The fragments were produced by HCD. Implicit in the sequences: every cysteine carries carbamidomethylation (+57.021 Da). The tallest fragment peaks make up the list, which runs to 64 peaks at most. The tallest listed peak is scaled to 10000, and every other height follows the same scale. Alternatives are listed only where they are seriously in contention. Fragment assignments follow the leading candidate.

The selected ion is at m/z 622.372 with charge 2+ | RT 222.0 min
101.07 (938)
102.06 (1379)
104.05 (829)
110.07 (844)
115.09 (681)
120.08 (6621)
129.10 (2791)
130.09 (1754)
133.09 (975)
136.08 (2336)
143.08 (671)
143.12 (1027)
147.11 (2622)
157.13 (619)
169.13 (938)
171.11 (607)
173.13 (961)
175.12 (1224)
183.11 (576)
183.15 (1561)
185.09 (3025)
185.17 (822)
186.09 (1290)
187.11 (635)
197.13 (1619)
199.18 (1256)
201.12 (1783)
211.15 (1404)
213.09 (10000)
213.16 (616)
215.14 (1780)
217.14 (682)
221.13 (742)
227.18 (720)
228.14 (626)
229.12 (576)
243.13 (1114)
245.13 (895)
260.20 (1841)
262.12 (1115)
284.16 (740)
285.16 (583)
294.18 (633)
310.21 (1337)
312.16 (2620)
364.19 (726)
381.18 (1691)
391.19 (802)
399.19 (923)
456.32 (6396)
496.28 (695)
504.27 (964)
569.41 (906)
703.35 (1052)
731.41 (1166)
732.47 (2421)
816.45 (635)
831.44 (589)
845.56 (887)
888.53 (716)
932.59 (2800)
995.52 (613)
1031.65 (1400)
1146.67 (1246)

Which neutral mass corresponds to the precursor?
(m/z − 1.00728) × 2 = 1242.729 Da.

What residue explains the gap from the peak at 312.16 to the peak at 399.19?
Here the gap is 87.03, a match for serine (S) with its residue mass of 87.03.

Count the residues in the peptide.
It contains 11 residues.

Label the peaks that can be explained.
147.11 → y1 +K
260.20 → y2 +L
456.32 → y4 +PV
569.41 → y5 +L
732.47 → y6 +Y
845.56 → y7 +I
932.59 → y8 +S
1031.65 → y9 +V
1146.67 → y10 +D
213.09 → b2 +PD
312.16 → b3 +V
399.19 → b4 +S
129.10 → y1-H2O
130.09 → y1-NH3
381.18 → b4-H2O
185.09 → a2
284.16 → a3
169.13 → PV-CO internal
173.13 → SI-CO internal
183.11 → SI-H2O internal
183.15 → LP-CO internal
185.17 → VL-CO internal
187.11 → VS internal
197.13 → PV internal
201.12 → SI internal
211.15 → LP internal
213.16 → VL internal
310.21 → LPV internal
364.19 → SIY internal
136.08 → Y immonium

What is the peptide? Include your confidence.
PDVSIYLPVLK (prob. 99%)